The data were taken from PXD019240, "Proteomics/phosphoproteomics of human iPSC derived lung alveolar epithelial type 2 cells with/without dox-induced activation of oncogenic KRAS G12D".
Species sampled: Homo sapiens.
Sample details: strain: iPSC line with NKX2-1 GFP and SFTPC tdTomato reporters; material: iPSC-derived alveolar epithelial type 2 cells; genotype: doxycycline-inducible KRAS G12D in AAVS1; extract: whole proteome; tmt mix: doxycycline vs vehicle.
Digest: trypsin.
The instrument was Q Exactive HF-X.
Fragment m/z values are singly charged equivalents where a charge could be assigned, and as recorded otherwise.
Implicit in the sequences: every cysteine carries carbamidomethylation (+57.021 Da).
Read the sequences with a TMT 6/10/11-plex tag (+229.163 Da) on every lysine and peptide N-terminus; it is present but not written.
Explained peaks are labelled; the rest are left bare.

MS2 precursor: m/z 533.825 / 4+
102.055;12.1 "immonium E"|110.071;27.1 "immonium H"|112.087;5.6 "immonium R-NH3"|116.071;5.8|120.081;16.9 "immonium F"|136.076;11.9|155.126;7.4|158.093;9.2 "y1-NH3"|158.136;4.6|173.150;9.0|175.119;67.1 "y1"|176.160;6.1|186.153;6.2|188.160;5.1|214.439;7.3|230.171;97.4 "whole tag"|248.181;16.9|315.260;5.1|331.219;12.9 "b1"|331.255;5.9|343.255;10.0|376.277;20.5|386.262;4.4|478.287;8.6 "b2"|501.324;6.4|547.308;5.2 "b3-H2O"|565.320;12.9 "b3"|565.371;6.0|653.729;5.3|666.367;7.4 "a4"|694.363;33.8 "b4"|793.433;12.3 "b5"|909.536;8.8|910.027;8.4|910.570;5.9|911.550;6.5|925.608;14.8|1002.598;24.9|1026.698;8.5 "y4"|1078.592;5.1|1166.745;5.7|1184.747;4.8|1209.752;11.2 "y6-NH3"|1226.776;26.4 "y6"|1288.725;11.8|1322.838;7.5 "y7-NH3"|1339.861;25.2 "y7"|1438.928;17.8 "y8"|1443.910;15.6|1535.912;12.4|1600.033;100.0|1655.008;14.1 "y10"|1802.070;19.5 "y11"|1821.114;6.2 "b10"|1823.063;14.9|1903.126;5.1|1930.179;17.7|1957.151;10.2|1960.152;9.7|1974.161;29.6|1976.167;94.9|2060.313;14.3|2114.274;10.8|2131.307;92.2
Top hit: TFSEVLAEKKHR (0.99)
Mods: only the fixed ones
Formula: C88[13C]12H165N22[15N]3O25
Calculated mass: 2131.2722 Da
Explained intensity: 41%
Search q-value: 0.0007
Protein match: Zinc finger CCCH domain-containing protein 11A (ZC3H11A, O75152)
Location: 405-416
Protein's organism: Homo sapiens
Neutral mass: 2131.271 Da
Stretches of unproven order: A7-E8